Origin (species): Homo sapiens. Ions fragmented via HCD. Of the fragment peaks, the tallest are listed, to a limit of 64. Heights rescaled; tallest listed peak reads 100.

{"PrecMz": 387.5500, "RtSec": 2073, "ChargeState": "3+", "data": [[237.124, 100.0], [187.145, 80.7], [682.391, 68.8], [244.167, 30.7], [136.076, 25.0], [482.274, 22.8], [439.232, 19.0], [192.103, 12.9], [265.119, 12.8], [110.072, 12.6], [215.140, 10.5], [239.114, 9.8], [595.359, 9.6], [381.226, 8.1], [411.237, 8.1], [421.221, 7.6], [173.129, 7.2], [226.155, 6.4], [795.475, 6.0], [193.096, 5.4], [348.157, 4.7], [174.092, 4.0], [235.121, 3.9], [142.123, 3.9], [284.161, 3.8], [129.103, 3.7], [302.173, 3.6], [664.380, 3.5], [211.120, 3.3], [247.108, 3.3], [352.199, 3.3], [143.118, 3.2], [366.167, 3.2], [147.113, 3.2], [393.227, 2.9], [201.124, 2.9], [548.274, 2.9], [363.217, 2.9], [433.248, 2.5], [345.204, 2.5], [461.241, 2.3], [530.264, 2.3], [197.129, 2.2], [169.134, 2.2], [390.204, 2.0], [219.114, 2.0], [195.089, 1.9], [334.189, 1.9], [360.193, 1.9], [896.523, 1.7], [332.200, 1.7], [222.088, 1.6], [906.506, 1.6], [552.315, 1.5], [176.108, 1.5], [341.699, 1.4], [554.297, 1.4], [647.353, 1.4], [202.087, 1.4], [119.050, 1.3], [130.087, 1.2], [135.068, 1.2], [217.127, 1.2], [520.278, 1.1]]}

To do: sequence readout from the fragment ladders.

The precursor at m/z 387.5500 with charge 3+ has a neutral mass of 1159.628 Da.

y series | from C-terminus | start H2O + H+ (19.018):
y1 147.113: +128.095 = K
y2 244.167: +97.054 = P
y3 381.226: +137.059 = H
y4 482.274: +101.048 = T
y5 595.359: +113.085 = L/I
y6 682.391: +87.032 = S
y7 795.475: +113.084 = L/I
y8 896.523: +101.048 = T
What remains between the final y ion and the whole peptide (MH+)? 264.11 = perhaps T + Y (order unknown)

b ions, from the N-terminus, starting at a proton (1.007):
b2 265.119: +264.112 = perhaps T + Y (order unknown)
b3 366.167: +101.048 = T

Putting the steps together: <gap 264.112>TLSLTHPK. This is not a full sequence. L = Leu or Ile.

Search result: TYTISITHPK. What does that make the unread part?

Gap 264.112 -> TY (264.111)
Its calculated mass is 1159.624 Da, and the precursor gives 1159.628.

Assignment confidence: 0.99
Identified fragments: y1 = 147.113, y2 = 244.167, y3 = 381.226, y4 = 482.274, y5 = 595.359, y6 = 682.391, y6(2+) = 341.699, y7 = 795.475, y8 = 896.523, b2 = 265.119, b3 = 366.167, y1-H2O = 129.103, y1-NH3 = 130.087, y2-H2O = 226.155, y3-H2O = 363.217, y6-H2O = 664.380, b2-H2O = 247.108, b3-H2O = 348.157, b4-H2O = 461.241, b5-H2O = 548.274, a2 = 237.124, IS-CO internal = 173.129, TI-CO internal = 187.145, TI-H2O internal = 197.129, IS internal = 201.124, TH-CO internal = 211.120, TI internal = 215.140, HP internal = 235.121, TH internal = 239.114, TIS-H2O internal = 284.161, TIS internal = 302.173, ITH-H2O internal = 334.189, ITH internal = 352.199, SITH internal = 439.232, immonium H = 110.072, immonium Y = 136.076